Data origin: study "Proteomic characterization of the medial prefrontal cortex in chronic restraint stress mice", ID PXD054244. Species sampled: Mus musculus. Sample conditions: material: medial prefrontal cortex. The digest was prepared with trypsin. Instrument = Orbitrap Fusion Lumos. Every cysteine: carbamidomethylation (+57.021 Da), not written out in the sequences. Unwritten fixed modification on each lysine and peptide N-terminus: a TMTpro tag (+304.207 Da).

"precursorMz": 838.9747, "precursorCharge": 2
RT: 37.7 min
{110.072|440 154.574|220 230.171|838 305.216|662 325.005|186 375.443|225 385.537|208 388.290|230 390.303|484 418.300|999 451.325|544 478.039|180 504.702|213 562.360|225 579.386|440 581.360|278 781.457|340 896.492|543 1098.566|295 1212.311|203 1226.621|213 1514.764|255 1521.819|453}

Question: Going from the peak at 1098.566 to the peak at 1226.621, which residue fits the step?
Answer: The difference is 128.055, which corresponds to glutamine (Q), residue mass 128.059.

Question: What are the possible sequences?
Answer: LYSLDSDQK (confidence 99%)

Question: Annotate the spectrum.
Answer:
m/z 451.325: y1 +K
m/z 579.386: y2 +Q
m/z 418.300: b1 +L
m/z 581.360: b2 +Y
m/z 896.492: b5 +SLD
m/z 1098.566: b7 +SD
m/z 1226.621: b8 +Q
m/z 562.360: y2-NH3
m/z 390.303: a1
m/z 305.216: whole tag

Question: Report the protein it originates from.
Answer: AP-3 complex subunit beta-2 (Ap3b2, Q9JME5), residues 172 to 180.

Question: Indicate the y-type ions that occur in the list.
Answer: y1 and y2.

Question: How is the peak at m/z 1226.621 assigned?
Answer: The ion b8 gives the peak at m/z 1226.621; it corresponds to the first 8 residues (LYSLDSDQ), charge 1+.